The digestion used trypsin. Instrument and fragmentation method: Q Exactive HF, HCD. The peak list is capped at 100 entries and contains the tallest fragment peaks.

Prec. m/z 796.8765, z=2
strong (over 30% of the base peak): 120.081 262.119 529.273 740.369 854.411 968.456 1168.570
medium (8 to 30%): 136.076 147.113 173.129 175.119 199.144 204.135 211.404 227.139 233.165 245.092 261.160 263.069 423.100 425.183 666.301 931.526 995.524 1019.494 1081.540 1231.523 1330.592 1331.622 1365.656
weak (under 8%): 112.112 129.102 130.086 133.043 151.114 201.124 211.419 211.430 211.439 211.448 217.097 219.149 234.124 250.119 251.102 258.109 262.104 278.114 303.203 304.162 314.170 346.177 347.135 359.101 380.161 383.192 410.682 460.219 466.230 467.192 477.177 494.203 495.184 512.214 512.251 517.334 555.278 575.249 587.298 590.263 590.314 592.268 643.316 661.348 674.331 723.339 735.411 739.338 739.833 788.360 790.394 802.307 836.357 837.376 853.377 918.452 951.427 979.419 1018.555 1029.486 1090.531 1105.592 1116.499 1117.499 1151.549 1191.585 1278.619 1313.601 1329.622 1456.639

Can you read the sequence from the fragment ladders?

Given a precursor m/z of 796.8765 and a charge of 2+, the neutral mass equals 1591.738 Da.

The y series goes from the C-terminus, and its starting value is water plus a proton (19.018):
y1 175.119: +156.101 = R
y2 304.162: +129.043 = E
y4 529.273: +225.111 = a gap that fits P + Q (order open)
y5 643.316: +114.043 = N
y6 740.369: +97.053 = P
y7 854.411: +114.042 = N
y8 968.456: +114.045 = N
y9 1081.540: +113.084 = L/I
y10 1168.570: +87.030 = S
y11 1331.622: +163.052 = Y
The gap from the last y ion to the whole peptide (MH+) is 261.12, which corresponds to a gap that fits F + N (order open)

With a proton (1.007) as the starting point, the b ladder from the N-terminus reads:
b2 262.119: +261.112 = a gap that fits F + N (order open)
b3 425.183: +163.064 = Y
b4 512.214: +87.031 = S
b6 739.338: +227.124 = a gap that fits A + R, or L/I + N, or Q + V (order open)
b7 853.377: +114.039 = N

These steps get as far as [261.112 Da]YSLNNPN[225.111 Da]ER, leaving the gaps open. Any L could be I.

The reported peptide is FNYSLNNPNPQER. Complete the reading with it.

Gap 261.112 -> FN (261.111)
Gap 225.111 -> PQ (225.111)
Whole peptide: calculated 1591.738 Da, measured 1591.738.

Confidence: 0.99
Annotation: 175.119 -> y1+ | 304.162 -> y2+ | 529.273 -> y4+ | 643.316 -> y5+ | 740.369 -> y6+ | 854.411 -> y7+ | 968.456 -> y8+ | 1081.540 -> y9+ | 1168.570 -> y10+ | 1331.622 -> y11+ | 723.339 -> y12++ | 262.119 -> b2+ | 425.183 -> b3+ | 512.214 -> b4+ | 739.338 -> b6+ | 853.377 -> b7+ | 512.251 -> y4-NH3+ | 951.427 -> y8-NH3+ | 1151.549 -> y10-NH3+ | 245.092 -> b2-NH3+ | 494.203 -> b4-H2O+ | 495.184 -> b4-NH3+ | 836.357 -> b7-NH3+ | 234.124 -> a2+ | 788.360 -> precursor-NH3++ | 173.129 -> internal SL-CO | 201.124 -> internal SL | 250.119 -> internal NY-CO | 251.102 -> internal YS | 258.109 -> internal QE | 278.114 -> internal NY | 120.081 -> immonium F | 136.076 -> immonium Y